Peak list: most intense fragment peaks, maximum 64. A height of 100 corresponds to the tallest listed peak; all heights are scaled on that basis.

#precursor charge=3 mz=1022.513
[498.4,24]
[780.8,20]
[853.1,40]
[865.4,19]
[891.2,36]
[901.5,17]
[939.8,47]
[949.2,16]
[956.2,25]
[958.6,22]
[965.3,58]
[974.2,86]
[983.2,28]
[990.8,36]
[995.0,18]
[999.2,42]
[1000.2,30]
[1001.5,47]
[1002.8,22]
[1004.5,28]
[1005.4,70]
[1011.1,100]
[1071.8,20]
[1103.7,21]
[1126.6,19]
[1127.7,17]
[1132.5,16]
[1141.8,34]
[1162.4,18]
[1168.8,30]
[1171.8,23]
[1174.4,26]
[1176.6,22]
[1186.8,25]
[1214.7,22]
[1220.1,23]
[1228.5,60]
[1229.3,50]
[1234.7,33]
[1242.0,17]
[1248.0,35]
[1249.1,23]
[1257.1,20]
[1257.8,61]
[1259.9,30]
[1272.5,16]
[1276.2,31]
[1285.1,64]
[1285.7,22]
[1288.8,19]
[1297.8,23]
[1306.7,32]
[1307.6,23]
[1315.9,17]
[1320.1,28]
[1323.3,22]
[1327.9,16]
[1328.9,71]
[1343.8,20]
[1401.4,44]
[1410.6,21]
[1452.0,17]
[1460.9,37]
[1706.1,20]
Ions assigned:
  1285.1 b24++
  1228.5 b23++ or y22++
  999.2 b18++
  983.2 y17++
  498.4 y4
  1214.7 b12
  780.8 y14++
  1257.1 y23++
  1343.8 b13
Peptide candidates:
  LDLIVGSSTNTLEYFQNTSSQGVLSYTK | probable
PTMs: none
Molecular formula: C135H213N33O48
Calculated monoisotopic mass: 3064.5241 Da
Intensity explained: 15%
Backbone bonds with an ion: 7 of 27
Order taken from the database: L1-V5, G6-T11, F15-T18, S19-L24, S25-K28

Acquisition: Organisms in this study: Bathymodiolus thermophilus and Bathymodiolus azoricus. Sample conditions: material: gill tissue. enzyme=trypsin. Fragment m/z values are accurate only to about 0.5.